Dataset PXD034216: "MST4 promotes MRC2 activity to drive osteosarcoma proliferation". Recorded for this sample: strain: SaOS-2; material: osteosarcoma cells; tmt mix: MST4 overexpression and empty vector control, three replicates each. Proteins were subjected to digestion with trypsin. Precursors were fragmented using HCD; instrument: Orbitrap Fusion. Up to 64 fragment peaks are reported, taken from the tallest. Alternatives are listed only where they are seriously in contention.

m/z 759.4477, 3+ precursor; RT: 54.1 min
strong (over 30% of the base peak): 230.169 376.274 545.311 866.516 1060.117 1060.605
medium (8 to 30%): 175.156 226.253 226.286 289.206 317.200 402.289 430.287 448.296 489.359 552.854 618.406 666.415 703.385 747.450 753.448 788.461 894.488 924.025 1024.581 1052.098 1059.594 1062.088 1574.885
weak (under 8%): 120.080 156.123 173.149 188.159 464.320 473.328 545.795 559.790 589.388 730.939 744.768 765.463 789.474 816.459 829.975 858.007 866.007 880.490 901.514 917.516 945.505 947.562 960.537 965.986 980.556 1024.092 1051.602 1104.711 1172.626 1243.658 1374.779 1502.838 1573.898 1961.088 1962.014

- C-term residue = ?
  Residue: lysine (K).

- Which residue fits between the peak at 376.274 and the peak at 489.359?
  gap=113.085; residue=leucine or isoleucine (L/I); residue mass=113.084

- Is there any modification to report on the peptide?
  Yes, it has a TMT 6/10/11-plex tag on the N-terminus, deamidation on N3, a TMT 6/10/11-plex tag on K10 and a TMT 6/10/11-plex tag on K14.

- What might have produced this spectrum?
  [TMT6plex]-SLN[Deamidated]GTIENLK[TMT6plex]EELK[TMT6plex]
Posterior probability: 0.99

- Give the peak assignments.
  230.169 whole tag
289.206 a1
317.200 b1
376.274 y1
402.289 a2
430.287 b2
489.359 y2
545.311 b3
552.854 y5(2+)
618.406 y3
666.415 y7(2+)
703.385 b5
730.939 y8(2+)
747.450 y4
753.448 prec-18(3+)
765.463 b10(2+)
816.459 b6
829.975 b11(2+)
858.007 y11-17(2+)
866.516 y11(2+)
894.488 b12(2+)
917.516 a7
924.025 y12(2+)
945.505 b7
980.556 y13(2+)
1104.711 y5
1172.626 b9

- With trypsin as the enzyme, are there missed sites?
  Cleavage was missed after K10, for a total of 1.

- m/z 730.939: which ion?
  What appears at m/z 730.939 is y8(2+), namely the last 8 residues (ENLKEELK), charge 2+.